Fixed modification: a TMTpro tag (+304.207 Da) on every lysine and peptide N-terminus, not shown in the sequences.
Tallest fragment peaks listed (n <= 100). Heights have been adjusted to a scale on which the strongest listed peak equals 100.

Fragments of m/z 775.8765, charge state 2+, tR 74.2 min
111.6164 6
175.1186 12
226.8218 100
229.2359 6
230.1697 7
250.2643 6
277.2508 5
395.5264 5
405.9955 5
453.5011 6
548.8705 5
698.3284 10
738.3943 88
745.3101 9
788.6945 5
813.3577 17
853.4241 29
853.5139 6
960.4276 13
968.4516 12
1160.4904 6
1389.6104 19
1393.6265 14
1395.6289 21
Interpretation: YDDN[Deamidated]FMSVVR
Probability: 99%
Close rivals: none
Elemental formula: C62[13C]7H104N14[15N]2O22S
Theoretical neutral mass: 1549.7407 Da
Share of listed intensity explained: 45%
Backbone bonds with an ion: 5 of 9
Measured neutral mass: 1549.738 Da
Order not shown by the fragments: Y1-D2, M6-V9
Explained peaks:
175.1186  y(1)
698.3284  b(3)
738.3943  y(6)
813.3577  b(4)
853.4241  y(7)
960.4276  b(5)
968.4516  y(8)
1160.4904  b(7)-H2O

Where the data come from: Proteolytic enzyme: trypsin. The spectra were recorded on Orbitrap Fusion Lumos.